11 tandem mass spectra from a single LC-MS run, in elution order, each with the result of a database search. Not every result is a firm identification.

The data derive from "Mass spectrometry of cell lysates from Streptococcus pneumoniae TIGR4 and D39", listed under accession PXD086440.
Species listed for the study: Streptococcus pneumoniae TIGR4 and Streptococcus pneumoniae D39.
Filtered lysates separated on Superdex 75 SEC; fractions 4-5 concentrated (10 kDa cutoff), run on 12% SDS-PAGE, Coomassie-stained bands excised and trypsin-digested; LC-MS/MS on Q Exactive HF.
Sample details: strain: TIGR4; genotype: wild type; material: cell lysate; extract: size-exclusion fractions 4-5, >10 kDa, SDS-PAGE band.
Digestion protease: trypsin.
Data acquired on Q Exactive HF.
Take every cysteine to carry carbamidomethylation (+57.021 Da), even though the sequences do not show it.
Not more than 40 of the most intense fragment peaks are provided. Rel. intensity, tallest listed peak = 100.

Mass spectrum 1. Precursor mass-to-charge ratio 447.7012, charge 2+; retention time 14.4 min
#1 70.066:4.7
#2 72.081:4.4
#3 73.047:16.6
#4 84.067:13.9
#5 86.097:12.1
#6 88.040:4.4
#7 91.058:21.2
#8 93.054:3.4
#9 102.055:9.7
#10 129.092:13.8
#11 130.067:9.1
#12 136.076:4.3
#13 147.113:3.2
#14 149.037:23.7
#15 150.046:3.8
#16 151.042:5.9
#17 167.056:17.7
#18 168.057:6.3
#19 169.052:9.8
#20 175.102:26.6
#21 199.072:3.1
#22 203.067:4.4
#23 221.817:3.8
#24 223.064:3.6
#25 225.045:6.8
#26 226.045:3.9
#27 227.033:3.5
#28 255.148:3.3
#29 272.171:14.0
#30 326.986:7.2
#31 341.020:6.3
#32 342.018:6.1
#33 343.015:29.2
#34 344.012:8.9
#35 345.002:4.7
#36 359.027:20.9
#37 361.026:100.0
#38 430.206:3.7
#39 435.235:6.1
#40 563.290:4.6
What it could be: {"DSEQYPR": "90%"}
Precursor error: -0.1 ppm
Share of listed intensity explained: 12%
Cleavages seen: 4 of 6
Peak assignments:
mz,ion
272.171,y2
102.055,imm(E)
435.235,y3
70.066,imm(P)
563.290,y4
203.067,b2
88.040,a1
136.076,imm(Y)
255.148,y2-NH3

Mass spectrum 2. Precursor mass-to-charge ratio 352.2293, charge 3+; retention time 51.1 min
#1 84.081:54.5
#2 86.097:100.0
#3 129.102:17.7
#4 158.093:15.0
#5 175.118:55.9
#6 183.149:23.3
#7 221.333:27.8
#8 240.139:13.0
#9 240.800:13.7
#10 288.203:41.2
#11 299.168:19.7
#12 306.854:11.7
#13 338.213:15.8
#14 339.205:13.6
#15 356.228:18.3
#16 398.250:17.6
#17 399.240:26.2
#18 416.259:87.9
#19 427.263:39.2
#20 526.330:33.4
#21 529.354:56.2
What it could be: {"KQVAVLQIR": "99%"}
Precursor error: +0.2 ppm
Share of listed intensity explained: 85%
Cleavages seen: 6 of 8
Peak assignments:
mz,ion
86.097,imm(L/I)
416.259,y3
529.354,y4
175.118,y1
84.081,imm(K-NH3)
288.203,y2
427.263,b4
526.330,b5
399.240,y3-NH3
299.168,QVA internal
356.228,b3
398.250,y3-H2O
338.213,b3-H2O
158.093,y1-NH3
339.205,b3-NH3

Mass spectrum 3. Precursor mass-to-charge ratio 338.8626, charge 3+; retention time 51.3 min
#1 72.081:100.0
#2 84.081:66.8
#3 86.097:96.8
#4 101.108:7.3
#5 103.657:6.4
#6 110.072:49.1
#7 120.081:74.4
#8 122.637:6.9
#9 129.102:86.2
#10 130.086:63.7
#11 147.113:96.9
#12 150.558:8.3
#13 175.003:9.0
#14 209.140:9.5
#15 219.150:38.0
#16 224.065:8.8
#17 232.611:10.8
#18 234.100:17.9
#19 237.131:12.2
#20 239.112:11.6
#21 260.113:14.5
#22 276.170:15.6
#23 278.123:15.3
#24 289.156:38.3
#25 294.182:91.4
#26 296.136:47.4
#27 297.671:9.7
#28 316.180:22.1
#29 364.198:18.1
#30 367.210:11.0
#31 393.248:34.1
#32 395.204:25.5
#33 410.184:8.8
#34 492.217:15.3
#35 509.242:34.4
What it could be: {"GTHVNIVFK": "99%"}
Precursor error: +0.2 ppm
Share of listed intensity explained: 80%
Cleavages seen: 6 of 8
Peak assignments:
mz,ion
72.081,imm(V)
147.113,y1
86.097,imm(L/I)
294.182,y2
129.102,y1-H2O
120.081,imm(F)
84.081,imm(K-NH3)
130.086,y1-NH3
110.072,imm(H)
296.136,b3
509.242,b5
393.248,y3
395.204,b4
276.170,y2-H2O
278.123,b3-H2O
492.217,b5-NH3
239.112,TH internal
367.210,a4
101.108,imm(K)

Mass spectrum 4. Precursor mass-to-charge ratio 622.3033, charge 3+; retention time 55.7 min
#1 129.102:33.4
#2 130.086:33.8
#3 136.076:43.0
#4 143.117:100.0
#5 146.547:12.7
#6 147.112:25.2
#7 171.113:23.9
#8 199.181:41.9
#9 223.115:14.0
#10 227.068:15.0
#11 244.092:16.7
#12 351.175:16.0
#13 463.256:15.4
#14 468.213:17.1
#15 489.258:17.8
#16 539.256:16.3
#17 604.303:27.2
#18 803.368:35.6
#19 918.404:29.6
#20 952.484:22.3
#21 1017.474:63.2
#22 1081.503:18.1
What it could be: {"GIQDGLAEEGYKDDQVK": "90%"}
Precursor error: +1.6 ppm
Share of listed intensity explained: 57%
Cleavages seen: 6 of 16
Peak assignments:
mz,ion
143.117,a2
136.076,imm(Y)
130.086,y1-NH3
129.102,y1-H2O
604.303,y5
147.112,y1
171.113,b2
952.484,y8
1081.503,y9
489.258,y4
244.092,QD internal

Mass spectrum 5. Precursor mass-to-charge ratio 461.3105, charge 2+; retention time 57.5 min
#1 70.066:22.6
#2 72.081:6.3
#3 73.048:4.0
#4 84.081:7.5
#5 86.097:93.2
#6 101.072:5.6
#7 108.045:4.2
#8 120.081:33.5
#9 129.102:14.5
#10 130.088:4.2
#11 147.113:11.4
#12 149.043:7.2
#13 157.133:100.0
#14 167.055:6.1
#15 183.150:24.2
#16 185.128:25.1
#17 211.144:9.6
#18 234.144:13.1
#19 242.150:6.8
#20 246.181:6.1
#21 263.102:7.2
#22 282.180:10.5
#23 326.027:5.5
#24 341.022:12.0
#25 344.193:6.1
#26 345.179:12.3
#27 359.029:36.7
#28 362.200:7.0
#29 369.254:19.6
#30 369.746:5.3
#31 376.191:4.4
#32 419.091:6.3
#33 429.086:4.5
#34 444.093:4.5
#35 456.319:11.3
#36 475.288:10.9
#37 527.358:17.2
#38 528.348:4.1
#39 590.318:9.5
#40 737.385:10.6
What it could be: {"LAPIAPIVK": "99%"}
Precursor error: +0.6 ppm
Share of listed intensity explained: 63%
Cleavages seen: 6 of 8
Peak assignments:
mz,ion
157.133,a2
86.097,imm(L/I)
185.128,b2
183.150,PI-CO internal
70.066,imm(P)
369.254,y7++
527.358,y5
129.102,y1-H2O
147.113,y1
456.319,y4
282.180,b3
211.144,PI internal
84.081,imm(K-NH3)
72.081,imm(V)
246.181,y2
130.088,y1-NH3

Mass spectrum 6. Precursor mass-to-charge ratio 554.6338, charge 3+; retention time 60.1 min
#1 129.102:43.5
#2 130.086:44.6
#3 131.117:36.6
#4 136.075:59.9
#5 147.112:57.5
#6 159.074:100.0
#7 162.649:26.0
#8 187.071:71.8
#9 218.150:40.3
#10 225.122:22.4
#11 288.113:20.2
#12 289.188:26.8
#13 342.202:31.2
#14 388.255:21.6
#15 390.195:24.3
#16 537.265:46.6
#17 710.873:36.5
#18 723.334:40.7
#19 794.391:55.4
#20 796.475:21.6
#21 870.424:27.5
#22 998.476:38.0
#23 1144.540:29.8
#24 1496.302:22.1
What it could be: {"IQNLREDELYVAAK": "90%"}
Precursor error: +0.7 ppm
Share of listed intensity explained: 41%
Cleavages seen: 6 of 13
Peak assignments:
mz,ion
136.075,imm(Y)
147.112,y1
130.086,y1-NH3
129.102,y1-H2O
218.150,y2
998.476,b8
710.873,y12++
289.188,y3
225.122,b2-NH3
388.255,y4

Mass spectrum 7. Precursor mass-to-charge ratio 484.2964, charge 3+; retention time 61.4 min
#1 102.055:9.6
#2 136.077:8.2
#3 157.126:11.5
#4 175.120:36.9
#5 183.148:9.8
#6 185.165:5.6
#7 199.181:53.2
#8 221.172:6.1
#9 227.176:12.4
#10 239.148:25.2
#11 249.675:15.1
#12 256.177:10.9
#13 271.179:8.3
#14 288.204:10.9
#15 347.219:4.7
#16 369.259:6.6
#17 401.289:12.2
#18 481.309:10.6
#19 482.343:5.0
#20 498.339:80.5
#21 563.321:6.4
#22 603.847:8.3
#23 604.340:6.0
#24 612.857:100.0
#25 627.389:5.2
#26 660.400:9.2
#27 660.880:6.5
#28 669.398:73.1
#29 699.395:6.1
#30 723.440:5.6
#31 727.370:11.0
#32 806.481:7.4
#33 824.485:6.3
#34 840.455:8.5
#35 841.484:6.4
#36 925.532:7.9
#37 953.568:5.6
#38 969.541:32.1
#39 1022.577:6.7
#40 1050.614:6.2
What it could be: {"ILVRPSGTEPLLR": "99%"}
Precursor error: +0.4 ppm
Share of listed intensity explained: 82%
Cleavages seen: 10 of 12
Peak assignments:
mz,ion
612.857,y11++
498.339,y4
669.398,y12++
199.181,a2
175.120,y1
969.541,y9
249.675,y4++
227.176,b2
401.289,y3
288.204,y2
256.177,VR internal
481.309,y4-NH3
102.055,imm(E)
660.400,y12-H2O++
603.847,y11-H2O++
271.179,y2-NH3
806.481,b8-H2O
369.259,LVR internal
660.880,y12-NH3++
563.321,y10++
824.485,b8
1050.614,b10
604.340,y11-NH3++
723.440,b7
627.389,y5
482.343,b4

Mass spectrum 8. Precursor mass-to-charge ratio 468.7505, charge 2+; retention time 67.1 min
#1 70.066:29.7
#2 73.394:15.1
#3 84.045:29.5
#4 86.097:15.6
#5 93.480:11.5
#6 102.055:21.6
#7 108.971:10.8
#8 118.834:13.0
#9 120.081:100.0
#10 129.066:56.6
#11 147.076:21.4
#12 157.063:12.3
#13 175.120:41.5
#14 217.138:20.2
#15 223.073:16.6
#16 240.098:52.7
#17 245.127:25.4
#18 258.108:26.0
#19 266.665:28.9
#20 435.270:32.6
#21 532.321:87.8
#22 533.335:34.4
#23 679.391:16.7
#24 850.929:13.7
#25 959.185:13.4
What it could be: {"EQFPFIR": "98%"}
Precursor error: -0.1 ppm
Share of listed intensity explained: 68%
Cleavages seen: 4 of 6
Peak assignments:
mz,ion
120.081,imm(F)
532.321,y4
240.098,b2-H2O
175.120,y1
435.270,y3
70.066,imm(P)
84.045,imm(E-H2O)
266.665,y4++
258.108,b2
245.127,FP internal
102.055,a1
679.391,y5
86.097,imm(L/I)

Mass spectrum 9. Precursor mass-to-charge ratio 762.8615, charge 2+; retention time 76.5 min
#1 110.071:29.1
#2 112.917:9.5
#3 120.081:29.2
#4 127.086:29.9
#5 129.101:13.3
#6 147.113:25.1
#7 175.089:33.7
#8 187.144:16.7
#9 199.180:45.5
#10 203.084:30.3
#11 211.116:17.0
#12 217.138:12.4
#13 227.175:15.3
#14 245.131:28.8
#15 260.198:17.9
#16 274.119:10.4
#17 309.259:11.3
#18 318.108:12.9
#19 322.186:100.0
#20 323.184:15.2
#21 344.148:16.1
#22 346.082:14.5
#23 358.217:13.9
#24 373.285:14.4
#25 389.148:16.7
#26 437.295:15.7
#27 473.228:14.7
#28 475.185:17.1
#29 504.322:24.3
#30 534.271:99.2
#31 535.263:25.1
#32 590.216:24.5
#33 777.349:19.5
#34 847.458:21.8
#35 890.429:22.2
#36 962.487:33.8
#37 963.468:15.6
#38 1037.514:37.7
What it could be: {"AMADVFLQDPDFR": "99%"}
Precursor error: +0.4 ppm
Share of listed intensity explained: 43%
Cleavages seen: 8 of 12
Peak assignments:
mz,ion
322.186,y2
534.271,y4
1037.514,y8
175.089,a2
203.084,b2
120.081,imm(F)
890.429,y7
777.349,y6
389.148,b4
318.108,MAD internal
274.119,b3

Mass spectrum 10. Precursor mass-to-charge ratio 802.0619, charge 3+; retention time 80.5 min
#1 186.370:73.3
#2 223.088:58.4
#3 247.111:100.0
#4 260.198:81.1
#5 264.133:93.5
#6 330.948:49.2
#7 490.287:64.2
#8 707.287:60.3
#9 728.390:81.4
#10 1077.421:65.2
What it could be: {"QYMEEDGIELLQNIHTTEIK": "60%", "something else": "40%"}
Peak assignments:
mz,ion
264.133,a2
728.390,y6
260.198,y2
1077.421,b9-H2O
490.287,y4

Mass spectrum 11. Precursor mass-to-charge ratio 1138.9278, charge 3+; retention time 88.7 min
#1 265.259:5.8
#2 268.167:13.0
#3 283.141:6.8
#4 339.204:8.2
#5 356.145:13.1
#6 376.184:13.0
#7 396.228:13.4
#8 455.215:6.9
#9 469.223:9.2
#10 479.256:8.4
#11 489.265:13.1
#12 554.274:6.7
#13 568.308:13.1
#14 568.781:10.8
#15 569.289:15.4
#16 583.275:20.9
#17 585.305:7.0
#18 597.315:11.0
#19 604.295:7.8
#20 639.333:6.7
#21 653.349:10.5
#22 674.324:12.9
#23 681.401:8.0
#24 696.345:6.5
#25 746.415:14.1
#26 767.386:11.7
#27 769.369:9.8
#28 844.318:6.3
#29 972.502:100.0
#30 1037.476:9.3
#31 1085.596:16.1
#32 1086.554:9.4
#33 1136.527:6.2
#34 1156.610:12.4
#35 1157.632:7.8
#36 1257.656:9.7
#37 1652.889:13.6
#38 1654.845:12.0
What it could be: {"ALPEELNPVEEVASAAAAPVAQTAIPEGTVIGDGK": "90%"}
Precursor error: +1.5 ppm
Share of listed intensity explained: 59%
Cleavages seen: 10 of 34
Peak assignments:
mz,ion
972.502,y10
583.275,PEELN internal
1085.596,y11
746.415,y8
1652.889,y17
568.308,PVAQTA internal
356.145,PEE internal
489.265,y5
268.167,APV internal
376.184,y4
1156.610,y12
767.386,b7
653.349,b6
1257.656,y13
339.204,AAPV internal
455.215,PVEE internal